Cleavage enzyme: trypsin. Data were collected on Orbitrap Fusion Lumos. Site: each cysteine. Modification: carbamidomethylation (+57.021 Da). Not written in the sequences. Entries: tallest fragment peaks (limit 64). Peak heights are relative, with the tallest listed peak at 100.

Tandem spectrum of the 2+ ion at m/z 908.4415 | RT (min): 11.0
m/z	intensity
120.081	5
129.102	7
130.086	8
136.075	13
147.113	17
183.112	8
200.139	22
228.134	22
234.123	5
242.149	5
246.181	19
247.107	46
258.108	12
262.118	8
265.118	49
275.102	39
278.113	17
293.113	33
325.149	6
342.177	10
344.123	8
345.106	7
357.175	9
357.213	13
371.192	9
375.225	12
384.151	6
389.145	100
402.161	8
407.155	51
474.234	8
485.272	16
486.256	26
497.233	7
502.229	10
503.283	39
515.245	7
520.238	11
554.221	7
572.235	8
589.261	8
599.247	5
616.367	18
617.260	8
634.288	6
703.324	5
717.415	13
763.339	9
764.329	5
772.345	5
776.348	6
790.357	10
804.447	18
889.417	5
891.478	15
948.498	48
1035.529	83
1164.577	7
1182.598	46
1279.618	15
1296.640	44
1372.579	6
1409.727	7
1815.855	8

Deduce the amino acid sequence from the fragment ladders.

The neutral mass calculated from the precursor m/z 908.4415 and charge 2+ is 1814.868 Da.

y-ion ladder, read starting at the C-terminus, from H2O plus a proton (19.018):
y1 147.113: +128.095 = K
y2 246.181: +99.068 = V
y3 375.225: +129.044 = E
y4 503.283: +128.058 = Q
y5 616.367: +113.084 = L/I
y6 717.415: +101.048 = T
y7 804.447: +87.032 = S
y8 891.478: +87.031 = S
y9 948.498: +57.020 = G
y10 1035.529: +87.031 = S
y11 1182.598: +147.069 = F
y12 1296.640: +114.042 = N
y13 1409.727: +113.087 = L/I
Final y -> MH+: 406.15 = a gap, not read here

b series, read from the N-terminus, beginning at a proton (1.007):
b2 293.113: +292.106 = a gap that fits E + Y (order open)
b3 407.155: +114.042 = N
b4 520.238: +113.083 = L/I
b5 634.288: +114.050 = N

So far the sequence reads {292.106}NLNFSGSSTLQEVK, with masses in place of the unread parts. L is written for L/I.

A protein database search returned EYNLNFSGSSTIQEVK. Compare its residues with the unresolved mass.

292.106 = EY (calculated 292.106)
Whole peptide: calculated 1814.869 Da, measured 1814.868.

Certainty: 0.99
Fragment assignments: imm F 120.081, y1-H2O 129.102, y1-NH3 130.086, imm Y 136.075, y1 147.113, int(NL-CO) 200.139, int(NL) 228.134, int(NF-CO) 234.123, int(IQ) 242.149, y2 246.181, int(QE) 258.108, int(NF) 262.118, a2 265.118, b2-H2O 275.102, int(YN) 278.113, b2 293.113, int(NLN) 342.177, int(QEV) 357.175, y3-H2O 357.213, int(IQE) 371.192, y3 375.225, b3-H2O 389.145, b3 407.155, y4-H2O 485.272, y4-NH3 486.256, b4-H2O 502.229, y4 503.283, b4 520.238, y5 616.367, b5-NH3 617.260, b5 634.288, y6 717.415, b6-H2O 763.339, b6-NH3 764.329, y7 804.447, y8 891.478, y9 948.498, y10 1035.529, y11-H2O 1164.577, y11 1182.598, y12-NH3 1279.618, y12 1296.640, y13 1409.727